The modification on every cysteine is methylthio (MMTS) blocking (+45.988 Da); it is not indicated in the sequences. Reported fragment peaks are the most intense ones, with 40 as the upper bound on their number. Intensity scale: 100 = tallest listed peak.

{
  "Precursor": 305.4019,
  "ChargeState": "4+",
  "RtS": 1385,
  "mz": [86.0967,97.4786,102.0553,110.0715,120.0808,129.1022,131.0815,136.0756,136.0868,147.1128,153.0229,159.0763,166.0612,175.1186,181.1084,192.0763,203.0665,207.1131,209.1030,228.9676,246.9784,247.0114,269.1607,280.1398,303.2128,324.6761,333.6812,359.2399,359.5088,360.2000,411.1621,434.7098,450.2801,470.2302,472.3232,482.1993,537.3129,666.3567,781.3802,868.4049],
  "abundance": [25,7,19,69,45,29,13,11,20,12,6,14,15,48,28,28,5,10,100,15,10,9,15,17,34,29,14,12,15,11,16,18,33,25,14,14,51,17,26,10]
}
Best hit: AAHASDESFKR, probability 0.99
Modified residues: none
Formula: C51H79N17O18
Matched intensity: 73%
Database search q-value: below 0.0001
Protein match: Tricalbin-1 (TCB1, Q12466)
Position in protein: 48-58
Protein's organism: Saccharomyces cerevisiae
Order not shown by the fragments: none
Matched peaks: y1 +R at 175.1186, y2 +K at 303.2128, y3 +F at 450.2801, y4 +S at 537.3129, y4 2+ at 269.1607, y5 +E at 666.3567, y5 2+ at 333.6812, y6 +D at 781.3802, y7 +S at 868.4049, y7 2+ at 434.7098, y8 2+ +A at 470.2302, y9 3+ +H at 359.5088, b3 +AAH at 280.1398, y5-H2O 2+ at 324.6761, internal AS-CO at 131.0815, internal AS at 159.0763, internal AH-CO at 181.1084, internal SD at 203.0665, internal AH at 209.1030, internal HASD at 411.1621, immonium E at 102.0553, immonium H at 110.0715, immonium F at 120.0808

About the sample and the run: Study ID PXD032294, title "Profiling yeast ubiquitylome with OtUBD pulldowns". Biological source: Saccharomyces cerevisiae. Sample details: material: whole cell lysate, affinity pulldown eluate; medium: YPD; time: mid-exponential phase. Digestion was done with trypsin. The mass spectrometer was Q Exactive.